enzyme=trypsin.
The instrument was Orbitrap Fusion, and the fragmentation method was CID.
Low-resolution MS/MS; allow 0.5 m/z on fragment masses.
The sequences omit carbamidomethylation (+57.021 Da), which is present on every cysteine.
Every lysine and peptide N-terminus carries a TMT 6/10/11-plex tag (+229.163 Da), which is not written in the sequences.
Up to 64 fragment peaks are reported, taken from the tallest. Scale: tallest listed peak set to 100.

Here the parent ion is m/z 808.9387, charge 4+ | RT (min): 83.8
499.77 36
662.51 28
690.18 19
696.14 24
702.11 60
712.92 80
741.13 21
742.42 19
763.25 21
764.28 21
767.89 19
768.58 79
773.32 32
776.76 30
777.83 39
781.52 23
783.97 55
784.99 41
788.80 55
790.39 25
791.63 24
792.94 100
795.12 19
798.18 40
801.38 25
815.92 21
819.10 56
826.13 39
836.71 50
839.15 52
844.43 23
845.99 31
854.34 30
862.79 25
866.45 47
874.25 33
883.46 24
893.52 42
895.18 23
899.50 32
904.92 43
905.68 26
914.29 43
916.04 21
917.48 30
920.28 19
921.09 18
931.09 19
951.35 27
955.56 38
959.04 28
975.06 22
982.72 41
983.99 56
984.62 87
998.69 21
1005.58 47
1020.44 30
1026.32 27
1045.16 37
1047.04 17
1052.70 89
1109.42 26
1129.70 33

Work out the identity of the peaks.
b11++ 662.51, y14++ 764.28, b13++ 781.52, y15++ 792.94, y16++ 836.71, y8 883.46, y17++ 904.92, b7 917.48, y18++ 955.56, y28+++ 959.04, y9 982.72, y19++ 983.99, b28+++ 1020.44, y20++ 1052.70, y21++ 1109.42, b9 1129.70

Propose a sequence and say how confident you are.
1) EASITVSVLHGTHSGPSYTPVPGSTRPIR (almost certain)

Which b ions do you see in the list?
b7, b9, b11, b13 and b28.

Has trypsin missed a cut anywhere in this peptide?
It has none.

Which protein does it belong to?
Basement membrane-specific heparan sulfate proteoglycan core protein (HSPG2, P98160), residues 2127 to 2155.

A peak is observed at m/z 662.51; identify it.
m/z 662.51 represents b11++, namely the first 11 residues (EASITVSVLHG), charge 2+.